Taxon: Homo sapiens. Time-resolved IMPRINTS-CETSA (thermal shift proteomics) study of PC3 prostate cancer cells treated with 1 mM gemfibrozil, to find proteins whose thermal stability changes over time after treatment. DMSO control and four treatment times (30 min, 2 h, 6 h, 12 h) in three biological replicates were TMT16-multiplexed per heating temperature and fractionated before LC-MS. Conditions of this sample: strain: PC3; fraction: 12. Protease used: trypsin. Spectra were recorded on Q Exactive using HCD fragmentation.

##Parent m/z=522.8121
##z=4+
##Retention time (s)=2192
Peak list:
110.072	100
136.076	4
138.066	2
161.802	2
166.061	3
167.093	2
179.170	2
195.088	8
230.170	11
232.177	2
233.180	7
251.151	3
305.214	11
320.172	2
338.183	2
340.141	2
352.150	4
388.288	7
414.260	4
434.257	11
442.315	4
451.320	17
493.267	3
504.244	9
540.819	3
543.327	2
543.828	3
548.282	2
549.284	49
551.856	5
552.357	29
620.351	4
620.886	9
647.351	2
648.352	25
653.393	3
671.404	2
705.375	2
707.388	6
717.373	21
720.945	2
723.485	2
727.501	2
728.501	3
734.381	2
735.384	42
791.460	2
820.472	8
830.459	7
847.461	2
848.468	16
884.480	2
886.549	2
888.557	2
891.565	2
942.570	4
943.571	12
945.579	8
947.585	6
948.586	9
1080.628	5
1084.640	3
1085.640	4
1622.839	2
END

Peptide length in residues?
It has 10 residues.

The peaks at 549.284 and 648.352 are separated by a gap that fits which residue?
Taking the difference yields 99.068, in agreement with valine (V), residue mass 99.068.

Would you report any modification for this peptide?
Yes, it has a TMTpro tag on the N-terminus, a TMTpro tag on K9 and a TMTpro tag on K10.

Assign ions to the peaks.
  110.072 Imm-H
  136.076 Imm-Y
  167.093 int. HG-CO
  195.088 int. HG
  251.151 int. LH
  305.214 whole tag
  320.172 int. SLH-H2O
  338.183 int. SLH
  414.260 y5³⁺
  434.257 b1
  442.315 y2²⁺
  451.320 y1
  493.267 b6²⁺
  549.284 b2
  552.357 y4²⁺
  620.351 a3
  620.886 y5²⁺
  648.352 b3
  653.393 int. GYK[TMTpro]
  707.388 a4
  717.373 b4-H2O
  720.945 y7²⁺
  735.384 b4
  820.472 a5
  830.459 b5-H2O
  848.468 b5

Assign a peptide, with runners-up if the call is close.
[TMTpro]-EDVSLHGYK[TMTpro]K[TMTpro]
Confidence in the match: secure

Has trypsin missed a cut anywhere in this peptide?
No cut occurred after K9, so the count is 1.